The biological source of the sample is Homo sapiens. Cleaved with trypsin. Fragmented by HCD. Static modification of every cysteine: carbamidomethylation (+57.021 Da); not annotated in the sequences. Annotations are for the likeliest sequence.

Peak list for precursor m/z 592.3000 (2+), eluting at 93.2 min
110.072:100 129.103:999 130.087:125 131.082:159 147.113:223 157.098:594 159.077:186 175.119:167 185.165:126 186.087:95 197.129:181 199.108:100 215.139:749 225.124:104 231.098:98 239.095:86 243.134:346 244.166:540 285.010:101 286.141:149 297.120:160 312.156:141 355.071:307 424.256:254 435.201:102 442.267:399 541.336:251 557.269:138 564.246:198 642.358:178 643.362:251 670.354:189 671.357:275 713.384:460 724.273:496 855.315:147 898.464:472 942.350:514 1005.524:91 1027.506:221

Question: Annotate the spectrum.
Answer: 147.113 -> y1; 244.166 -> y2; 442.267 -> y4; 541.336 -> y5; 713.384 -> y7; 898.464 -> y9; 1027.506 -> y10; 157.098 -> b1; 286.141 -> b2; 130.087 -> y1-NH3; 424.256 -> y4-H2O; 129.103 -> a1; 186.087 -> GQ internal; 197.129 -> VP internal; 199.108 -> PT internal; 312.156 -> DVP internal

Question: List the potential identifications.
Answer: [Carbamyl]-LEGQGDVPTPK, 99%

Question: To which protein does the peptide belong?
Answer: Protein SGT1 homolog (SUGT1, Q9Y2Z0), residues 257 to 267.

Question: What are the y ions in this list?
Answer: y1, y2, y4, y5, y7, y9 and y10.

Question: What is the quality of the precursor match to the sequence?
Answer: Against the calculated m/z of 592.3013, the error is -2.2 ppm.

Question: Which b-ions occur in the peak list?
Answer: b1 and b2.